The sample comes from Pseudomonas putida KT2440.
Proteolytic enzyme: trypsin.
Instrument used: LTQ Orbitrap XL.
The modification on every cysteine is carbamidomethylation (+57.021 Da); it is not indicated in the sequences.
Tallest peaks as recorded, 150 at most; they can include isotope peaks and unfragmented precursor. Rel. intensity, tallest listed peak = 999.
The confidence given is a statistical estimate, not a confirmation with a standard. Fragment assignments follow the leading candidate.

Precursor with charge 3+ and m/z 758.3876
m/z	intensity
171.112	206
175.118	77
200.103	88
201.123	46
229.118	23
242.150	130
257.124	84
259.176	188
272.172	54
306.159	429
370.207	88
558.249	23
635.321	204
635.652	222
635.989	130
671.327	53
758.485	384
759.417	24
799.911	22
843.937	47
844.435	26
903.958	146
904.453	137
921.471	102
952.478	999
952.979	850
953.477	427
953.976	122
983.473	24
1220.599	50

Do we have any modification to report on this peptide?
No, none.

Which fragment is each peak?
- 175.12: y1 +R
- 306.16: y2 +M
- 558.25: y4 +HD
- 671.33: y5 +L
- 921.47: y7 +HL
- 903.96: y15++
- 952.48: y16++ +P
- 171.11: b2 +LG
- 242.15: b3 +A
- 370.21: b4 +Q
- 200.10: AQ internal
- 201.12: LD-CO internal
- 229.12: LD internal
- 257.12: GAQ internal
- 904.45: y15++ iso1
- 952.98: y16++ iso1
- 953.48: y16++ iso2
- 953.98: y16++ iso3

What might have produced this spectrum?
LGAQPPNEFVALDHLLHDMR, near certain

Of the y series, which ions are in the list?
y1, y2, y4, y5, y7, y15 and y16.

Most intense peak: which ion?
The peak at m/z 952.478 is the ion y16++, which here means the last 16 residues (PPNEFVALDHLLHDMR), charge 2+.

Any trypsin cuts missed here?
Count: 0.

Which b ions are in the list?
b2, b3 and b4.